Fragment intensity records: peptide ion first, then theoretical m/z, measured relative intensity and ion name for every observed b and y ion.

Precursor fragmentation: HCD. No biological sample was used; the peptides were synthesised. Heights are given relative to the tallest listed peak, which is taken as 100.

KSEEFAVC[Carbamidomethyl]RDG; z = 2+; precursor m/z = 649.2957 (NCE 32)
191.066[1] <y2>
216.134[17] <b2>
345.177[10] <b3>
347.167[8] <y3>
474.219[9] <b4>
477.211[1] <y8++>
507.198[36] <y4>
554.266[4] <b9++>
606.266[34] <y5>
611.780[11] <b10++>
621.288[9] <b5>
677.304[60] <y6>
692.325[6] <b6>
791.393[7] <b7>
824.372[67] <y7>
953.415[40] <y8>
1082.457[48] <y9>
1169.489[100] <y10>

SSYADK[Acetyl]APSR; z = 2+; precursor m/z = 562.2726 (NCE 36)
175.071[9] <b2>
175.119[14] <y1>
262.151[3] <y2>
300.677[2] <y5++>
338.135[8] <b3>
358.190[2] <y6++>
359.204[48] <y3>
409.172[2] <b4>
430.241[49] <y4>
600.346[76] <y5>
715.373[85] <y6>
786.410[100] <y7>
949.474[27] <y8>
1036.506[2] <y9>

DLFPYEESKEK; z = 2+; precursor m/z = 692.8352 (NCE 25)
147.113[3] <y1>
229.118[63] <b2>
276.155[2] <y2>
376.187[18] <b3>
404.250[1] <y3>
456.719[2] <y7++>
473.239[2] <b4>
491.282[3] <y4>
505.245[92] <y8++>
578.780[73] <y9++>
620.325[4] <y5>
635.322[5] <y10++>
749.368[6] <y6>
912.431[8] <y7>
1009.484[100] <y8>
1156.552[9] <y9>
1238.558[1] <b10>

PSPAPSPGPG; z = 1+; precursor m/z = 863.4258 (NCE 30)
173.092[14] <y2>
185.092[5] <b2>
230.114[5] <y3>
282.145[4] <b3>
327.166[100] <y4>
353.182[31] <b4>
414.198[7] <y5>
450.235[4] <b5>
511.251[55] <y6>
537.267[23] <b6>
582.288[7] <y7>
679.341[47] <y8>
691.341[6] <b8>
766.373[9] <y9>

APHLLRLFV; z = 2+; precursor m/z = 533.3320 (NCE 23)
169.097[2] <b2>
306.156[3] <b3>
401.258[2] <b7++>
419.240[2] <b4>
449.287[100] <y7++>
474.793[7] <b8++>
497.813[9] <y8++>
534.340[2] <y4>
647.424[7] <y5>
760.508[6] <y6>
801.509[1] <b7>
897.567[6] <y7>

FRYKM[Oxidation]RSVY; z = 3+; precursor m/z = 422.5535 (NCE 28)
182.081[100] <y1>
281.150[3] <y2>
298.171[7] <b4++>
304.177[10] <b2>
400.210[2] <y6++>
449.739[7] <b6++>
467.240[4] <b3>
493.255[29] <b7++>
524.283[7] <y4>
542.790[68] <b8++>
559.792[5] <y8++>
595.335[6] <b4>
671.318[6] <y5>

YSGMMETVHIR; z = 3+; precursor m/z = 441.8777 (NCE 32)
175.119[44] <y1>
213.135[8] <y3++>
251.103[13] <b2>
262.669[3] <y4++>
288.203[23] <y2>
308.124[4] <b3>
313.193[6] <y5++>
377.714[5] <y6++>
425.262[52] <y3>
443.234[29] <y7++>
508.754[11] <y8++>
524.330[33] <y4>
537.265[9] <y9++>
580.781[11] <y10++>
625.378[91] <y5>
754.421[100] <y6>
885.461[81] <y7>
1016.502[4] <y8>
1073.523[2] <y9>

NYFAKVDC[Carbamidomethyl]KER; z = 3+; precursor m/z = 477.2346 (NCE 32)
175.119[17] <y1>
296.647[25] <y4++>
304.162[13] <y2>
354.161[4] <y5++>
403.695[6] <y6++>
432.257[9] <y3>
467.742[7] <y7++>
503.261[13] <y8++>
576.795[9] <y9++>
592.287[39] <y4>
624.314[1] <b5>
658.327[3] <y10++>
707.314[61] <y5>
806.383[100] <y6>
934.477[1] <y7>
1005.515[2] <y8>

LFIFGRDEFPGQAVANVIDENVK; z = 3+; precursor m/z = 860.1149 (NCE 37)
147.113[15] <y1>
246.181[13] <y2>
261.160[85] <b2>
360.224[27] <y3>
374.244[15] <b3>
489.267[34] <y4>
604.294[47] <y5>
611.816[2] <b10++>
640.327[2] <b11++>
704.356[4] <b12++>
717.378[60] <y6>
734.435[3] <b6>
739.875[10] <b13++>
816.446[19] <y7>
849.462[11] <b7>
930.489[33] <y8>
931.483[15] <b17++>
978.504[66] <b8>
1001.526[51] <y9>
1100.595[22] <y10>
1103.050[3] <y20++>
1125.573[100] <b9>
1159.592[2] <y21++>
1171.632[15] <y11>
1279.647[23] <b11>
1407.706[12] <b12>
1453.765[4] <y14>
1478.743[7] <b13>
1577.811[2] <b14>

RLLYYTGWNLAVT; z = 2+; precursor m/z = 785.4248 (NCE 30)
120.066[6] <y1>
219.134[30] <y2>
270.192[3] <b2>
290.171[2] <y3>
383.277[11] <b3>
403.255[1] <y4>
527.279[21] <b8++>
546.340[19] <b4>
584.301[55] <b9++>
640.843[100] <b10++>
676.362[10] <b11++>
703.377[2] <y6>
709.403[25] <b5>
725.896[2] <b12++>
810.451[23] <b6>
867.472[41] <b7>
1053.552[29] <b8>
1167.595[90] <b9>
1280.679[20] <b10>
1351.716[57] <b11>

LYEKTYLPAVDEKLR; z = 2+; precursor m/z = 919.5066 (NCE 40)
175.119[26] <y1>
277.155[30] <b2>
288.203[5] <y2>
406.197[5] <b3>
416.298[18] <y3>
464.267[2] <y8++>
534.292[5] <b4>
545.341[54] <y4>
635.340[8] <b5>
660.367[8] <y5>
759.436[5] <y6>
798.403[3] <b6>
830.473[8] <y7>
927.526[100] <y8>
1040.610[27] <y9>
1203.673[30] <y10>
1304.721[29] <y11>
1432.816[6] <y12>
1561.858[3] <y13>

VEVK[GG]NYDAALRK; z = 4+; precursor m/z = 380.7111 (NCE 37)
147.113[13] <y1>
208.653[2] <y3++>
225.138[1] <y6+++>
229.118[44] <b2>
244.171[19] <y4++>
279.690[14] <y5++>
303.214[16] <y2>
337.203[5] <y6++>
416.298[54] <y3>
418.735[3] <y7++>
487.335[84] <y4>
558.372[100] <y5>
570.325[5] <b4>
673.399[56] <y6>
836.462[20] <y7>
847.431[3] <b6>
950.505[25] <y8>

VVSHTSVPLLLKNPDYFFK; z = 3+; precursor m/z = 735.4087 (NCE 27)
147.113[43] <y1>
199.144[29] <b2>
294.181[29] <y2>
404.222[29] <b8++>
529.769[29] <y8++>
586.311[14] <y9++>
604.313[43] <y4>
710.383[71] <b7>
747.921[29] <y12++>
800.956[14] <b15++>
816.393[100] <y6>
840.972[29] <y14++>
891.495[57] <y15++>
920.520[57] <b9>
930.436[100] <y7>
960.025[14] <y16++>
1003.541[43] <y17++>
1033.604[43] <b10>
1058.531[71] <y8>
1146.688[29] <b11>
1171.615[29] <y9>

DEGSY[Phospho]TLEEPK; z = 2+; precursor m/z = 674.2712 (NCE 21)
147.113[1] <y1>
244.166[29] <y2>
245.077[42] <b2>
302.098[13] <b3>
373.208[15] <y3>
389.130[10] <b4>
502.251[10] <y4>
523.726[6] <y8++>
552.236[100] <y9++>
615.335[8] <y5>
616.758[8] <y10++>
632.160[4] <b5>
716.383[18] <y6>
733.208[1] <b6>
846.292[3] <b7>
959.412[24] <y7>
975.334[8] <b8>
1046.444[16] <y8>
1103.466[64] <y9>
1104.377[15] <b9>